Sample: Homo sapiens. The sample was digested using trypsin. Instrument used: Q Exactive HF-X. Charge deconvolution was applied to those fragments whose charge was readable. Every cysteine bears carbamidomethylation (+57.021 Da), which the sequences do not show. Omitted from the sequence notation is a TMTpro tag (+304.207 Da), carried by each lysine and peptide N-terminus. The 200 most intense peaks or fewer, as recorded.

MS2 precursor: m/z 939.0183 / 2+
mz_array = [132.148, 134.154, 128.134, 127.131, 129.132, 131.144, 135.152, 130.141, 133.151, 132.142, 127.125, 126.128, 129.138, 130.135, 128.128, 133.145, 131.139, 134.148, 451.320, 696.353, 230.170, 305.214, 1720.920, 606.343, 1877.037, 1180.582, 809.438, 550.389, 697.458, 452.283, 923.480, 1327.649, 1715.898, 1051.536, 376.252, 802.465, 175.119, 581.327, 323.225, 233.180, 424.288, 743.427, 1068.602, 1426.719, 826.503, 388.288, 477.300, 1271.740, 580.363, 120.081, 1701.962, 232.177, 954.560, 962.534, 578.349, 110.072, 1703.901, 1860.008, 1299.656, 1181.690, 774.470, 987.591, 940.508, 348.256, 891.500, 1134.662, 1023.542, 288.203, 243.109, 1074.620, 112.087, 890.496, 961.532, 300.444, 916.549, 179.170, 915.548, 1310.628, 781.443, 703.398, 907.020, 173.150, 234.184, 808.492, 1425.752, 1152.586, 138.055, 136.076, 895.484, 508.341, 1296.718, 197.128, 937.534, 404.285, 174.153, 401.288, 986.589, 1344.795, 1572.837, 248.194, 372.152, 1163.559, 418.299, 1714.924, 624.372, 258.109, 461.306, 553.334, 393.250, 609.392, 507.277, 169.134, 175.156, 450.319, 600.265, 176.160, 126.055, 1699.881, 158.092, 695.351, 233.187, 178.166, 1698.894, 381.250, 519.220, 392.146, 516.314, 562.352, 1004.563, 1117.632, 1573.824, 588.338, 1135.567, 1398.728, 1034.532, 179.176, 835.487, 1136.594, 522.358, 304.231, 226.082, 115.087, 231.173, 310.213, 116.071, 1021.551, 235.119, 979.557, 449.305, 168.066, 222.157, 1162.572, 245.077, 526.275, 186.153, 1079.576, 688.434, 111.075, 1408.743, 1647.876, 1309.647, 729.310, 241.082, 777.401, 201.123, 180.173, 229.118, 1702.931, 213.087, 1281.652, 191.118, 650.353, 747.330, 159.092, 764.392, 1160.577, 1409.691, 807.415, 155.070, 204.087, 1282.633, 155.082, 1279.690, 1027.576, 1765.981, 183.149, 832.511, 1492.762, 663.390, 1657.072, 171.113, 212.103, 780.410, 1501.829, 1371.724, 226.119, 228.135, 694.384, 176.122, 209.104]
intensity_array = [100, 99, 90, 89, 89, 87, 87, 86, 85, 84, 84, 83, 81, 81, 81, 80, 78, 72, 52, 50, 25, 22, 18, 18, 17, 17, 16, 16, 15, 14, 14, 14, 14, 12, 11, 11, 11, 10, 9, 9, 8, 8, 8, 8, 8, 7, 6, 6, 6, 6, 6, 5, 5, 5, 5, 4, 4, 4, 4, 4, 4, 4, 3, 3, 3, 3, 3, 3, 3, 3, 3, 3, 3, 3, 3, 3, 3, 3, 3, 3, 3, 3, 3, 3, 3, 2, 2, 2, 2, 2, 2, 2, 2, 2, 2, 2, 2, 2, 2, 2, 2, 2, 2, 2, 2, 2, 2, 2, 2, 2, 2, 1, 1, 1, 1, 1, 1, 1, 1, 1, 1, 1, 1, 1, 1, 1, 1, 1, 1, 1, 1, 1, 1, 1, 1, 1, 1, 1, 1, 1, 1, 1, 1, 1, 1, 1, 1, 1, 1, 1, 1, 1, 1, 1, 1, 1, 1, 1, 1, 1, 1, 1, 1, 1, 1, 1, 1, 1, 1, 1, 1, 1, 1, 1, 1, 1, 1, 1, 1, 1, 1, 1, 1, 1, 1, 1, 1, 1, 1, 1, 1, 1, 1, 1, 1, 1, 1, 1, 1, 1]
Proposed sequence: FEDINQEFVK 99%
Error: -0.4 ppm; Explained intensity: 84%; Protein match: Uveal autoantigen with coiled-coil domains and ankyrin repeats (UACA, Q9BZF9); Residues: 890-899; Protein's organism: Homo sapiens; Order not fixed by the main ion series: none
Labelled peaks: 132.148 is reporter, 134.154 is reporter, 128.134 is reporter, 127.131 is reporter, 129.132 is reporter, 131.144 is reporter, 135.152 is reporter, 130.141 is reporter, 133.151 is reporter, 132.142 is reporter, 127.125 is reporter, 126.128 is reporter, 129.138 is reporter, 130.135 is reporter, 128.128 is reporter, 133.145 is reporter, 131.139 is reporter, 134.148 is reporter, 451.320 is y1, 696.353 is b3, 305.214 is whole tag, 1877.037 is prec, 1180.582 is b7, 809.438 is b4, 550.389 is y2, 697.458 is y3, 452.283 is b1, 923.480 is b5, 1327.649 is b8, 1051.536 is b6, 581.327 is b2, 424.288 is a1, 1068.602 is y6, 1426.719 is b9, 826.503 is y4, 120.081 is imm. F, 954.560 is y5, 1299.656 is a8, 1181.690 is y7, 1023.542 is a6, 243.109 is int(NQ), 1310.628 is b8-NH3, 781.443 is a4, 808.492 is y4-H2O, 1425.752 is y9, 1152.586 is a7, 895.484 is a5, 1296.718 is y8, 372.152 is int(NQE), 1163.559 is b7-NH3, 258.109 is int(QE), 553.334 is a2, 519.220 is int(NQEF), 1398.728 is a9, 1162.572 is b7-H2O, 245.077 is int(ED), 1309.647 is b8-H2O, 201.123 is int(DI-CO), 229.118 is int(DI), 1409.691 is b9-NH3, 1279.690 is y8-NH3, 228.135 is int(IN)